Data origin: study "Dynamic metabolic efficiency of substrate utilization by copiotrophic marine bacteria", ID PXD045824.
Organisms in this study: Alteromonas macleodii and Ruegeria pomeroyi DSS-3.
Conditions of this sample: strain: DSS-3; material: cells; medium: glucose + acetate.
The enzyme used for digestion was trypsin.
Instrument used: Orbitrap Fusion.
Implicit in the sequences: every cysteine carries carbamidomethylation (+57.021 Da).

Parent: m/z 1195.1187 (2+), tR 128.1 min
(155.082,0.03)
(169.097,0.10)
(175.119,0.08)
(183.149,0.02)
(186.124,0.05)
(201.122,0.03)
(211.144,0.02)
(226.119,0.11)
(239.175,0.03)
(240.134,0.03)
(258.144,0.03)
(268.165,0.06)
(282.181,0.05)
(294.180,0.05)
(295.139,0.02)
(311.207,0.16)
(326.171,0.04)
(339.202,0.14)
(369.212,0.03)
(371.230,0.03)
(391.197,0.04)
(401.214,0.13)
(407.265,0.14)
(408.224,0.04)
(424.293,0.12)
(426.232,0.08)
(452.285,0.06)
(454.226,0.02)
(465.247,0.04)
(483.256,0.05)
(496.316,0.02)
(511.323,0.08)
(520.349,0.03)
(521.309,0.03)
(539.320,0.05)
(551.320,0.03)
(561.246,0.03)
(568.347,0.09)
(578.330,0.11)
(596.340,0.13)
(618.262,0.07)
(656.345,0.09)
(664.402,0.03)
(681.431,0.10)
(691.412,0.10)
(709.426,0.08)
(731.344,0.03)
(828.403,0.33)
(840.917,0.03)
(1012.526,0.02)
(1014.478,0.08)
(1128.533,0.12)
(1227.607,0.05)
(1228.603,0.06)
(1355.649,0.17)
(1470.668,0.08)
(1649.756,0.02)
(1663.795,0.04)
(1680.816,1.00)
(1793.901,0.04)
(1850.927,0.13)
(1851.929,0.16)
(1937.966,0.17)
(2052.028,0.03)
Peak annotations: y_1 +R at 175.119 | y_3 +PE at 401.214 | y_4 +C at 561.246 | y_5 +G at 618.262 | y_6 +L at 731.344 | y_7 +P at 828.403 | y_8 +W at 1014.478 | y_9 +N at 1128.533 | y_10 +V at 1227.607 | y_11 +Q at 1355.649 | y_12 +D at 1470.668 | y_14 +PL at 1680.816 | y_14++ at 840.917 | y_15 +L at 1793.901 | y_16 +G at 1850.927 | y_17 +S at 1937.966 | b_3 +LGP at 268.165 | b_4 +A at 339.202 | b_5 +L at 452.285 | b_6 +S at 539.320 | b_7 +G at 596.340 | b_8 +L at 709.426 | y_14-NH3 at 1663.795 | b_6-H2O at 521.309 | b_7-H2O at 578.330 | b_8-H2O at 691.412 | a_4 at 311.207 | a_5 at 424.293 | a_6 at 511.323 | a_7 at 568.347 | a_8 at 681.431 | internal GP at 155.082 | internal PA at 169.097 | internal LP-CO at 183.149 | internal LS at 201.122 | internal LP at 211.144 | internal GPA at 226.119 | internal LSG-H2O at 240.134 | internal LSG at 258.144 | internal PAL at 282.181 | internal PLD at 326.171 | internal PALS at 369.212 | internal LSGL at 371.230 | internal PALSG at 426.232 | internal PLDQ at 454.226 | y_10 isotope at 1228.603 | y_16 isotope at 1851.929
Matches:
1. LGPALSGLPLDQVNWPLGCPER | confident, 99%
Elemental formula: C107H169N29O31S
Precursor mass error: -1.3 ppm
Backbone bonds with an ion: 17 of 21
Measured neutral mass: 2388.223 Da
Residues whose order the peaks leave open: L1-P3, P9-L10, P20-E21